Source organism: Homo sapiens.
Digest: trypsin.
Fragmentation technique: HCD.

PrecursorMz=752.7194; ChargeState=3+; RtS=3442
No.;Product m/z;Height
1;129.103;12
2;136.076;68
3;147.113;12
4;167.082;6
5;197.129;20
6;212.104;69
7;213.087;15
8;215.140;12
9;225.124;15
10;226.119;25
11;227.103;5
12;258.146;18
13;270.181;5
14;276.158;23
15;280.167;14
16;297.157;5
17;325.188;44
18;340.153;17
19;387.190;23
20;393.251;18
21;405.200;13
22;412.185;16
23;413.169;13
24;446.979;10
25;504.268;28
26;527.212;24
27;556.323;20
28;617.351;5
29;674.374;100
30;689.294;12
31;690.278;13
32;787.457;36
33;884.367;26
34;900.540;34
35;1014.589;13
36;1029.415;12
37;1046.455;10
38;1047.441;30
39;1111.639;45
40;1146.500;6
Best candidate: ELDPQADNYVPNLLGLVEEK
Chance of being right: 0.99
Precursor error: +1.9 ppm
Explained intensity: 82%
Bonds covered: 11 of 19
Source protein: Outer dynein arm-docking complex subunit 3 (ODAD3, A5D8V7)
Organism: Homo sapiens
Measured neutral mass: 2255.136 Da
Residues whose order the peaks leave open: E1-Y9
Annotation:
147.113,y1
276.158,y2
405.200,y3
504.268,y4
617.351,y5
674.374,y6
787.457,y7
900.540,y8
1014.589,y9
1111.639,y10
556.323,y10(2+)
1046.455,b9
129.103,y1-H2O
258.146,y2-H2O
387.190,y3-H2O
225.124,b2-H2O
340.153,b3-H2O
1029.415,b9-NH3
215.140,a2
197.129,internal VP
212.104,internal PN
213.087,internal DP
226.119,internal PQ
270.181,internal GLV
297.157,internal PQA
325.188,internal PNL
412.185,internal DPQA
689.294,internal PQADNY
136.076,imm. Y